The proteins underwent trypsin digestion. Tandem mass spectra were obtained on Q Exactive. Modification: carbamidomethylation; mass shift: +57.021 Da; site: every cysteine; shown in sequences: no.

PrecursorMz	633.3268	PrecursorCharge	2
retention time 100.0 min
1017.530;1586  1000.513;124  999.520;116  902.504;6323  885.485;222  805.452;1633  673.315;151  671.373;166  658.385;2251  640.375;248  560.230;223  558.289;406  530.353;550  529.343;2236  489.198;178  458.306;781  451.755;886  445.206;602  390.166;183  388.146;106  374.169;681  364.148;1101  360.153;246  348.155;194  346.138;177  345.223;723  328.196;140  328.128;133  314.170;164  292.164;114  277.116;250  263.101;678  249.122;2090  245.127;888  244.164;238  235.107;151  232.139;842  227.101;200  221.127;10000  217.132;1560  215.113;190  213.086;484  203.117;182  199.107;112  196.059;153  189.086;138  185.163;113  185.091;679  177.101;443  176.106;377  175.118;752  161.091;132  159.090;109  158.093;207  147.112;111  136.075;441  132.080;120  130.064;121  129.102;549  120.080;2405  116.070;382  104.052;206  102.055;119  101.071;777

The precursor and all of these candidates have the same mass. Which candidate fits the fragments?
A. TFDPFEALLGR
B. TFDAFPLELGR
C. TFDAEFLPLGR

A. Matched ions (b and y): 12 for A, 8 for B and 8 for C.

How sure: very high
Identified fragments:
102.055: Imm-E
120.080: Imm-F
158.093: y1-NH3
175.118: y1
185.091: internal DP-CO
213.086: internal DP
215.113: y2-NH3
217.132: internal PF-CO
221.127: a2
232.139: y2
235.107: internal FD-CO
245.127: internal PF
249.122: b2
263.101: internal FD
277.116: internal FE
314.170: internal EAL
328.196: y3-NH3
345.223: y3
346.138: b3-H2O
348.155: internal FEA
360.153: internal FDP
364.148: b3
374.169: internal PFE
445.206: internal PFEA
451.755: y8²⁺
458.306: y4
489.198: internal DPFE
529.343: y5
558.289: internal PFEAL
640.375: y6-H2O
658.385: y6
671.373: internal PFEALL
805.452: y7
885.485: y8-NH3
902.504: y8
999.520: y9-H2O
1000.513: y9-NH3
1017.530: y9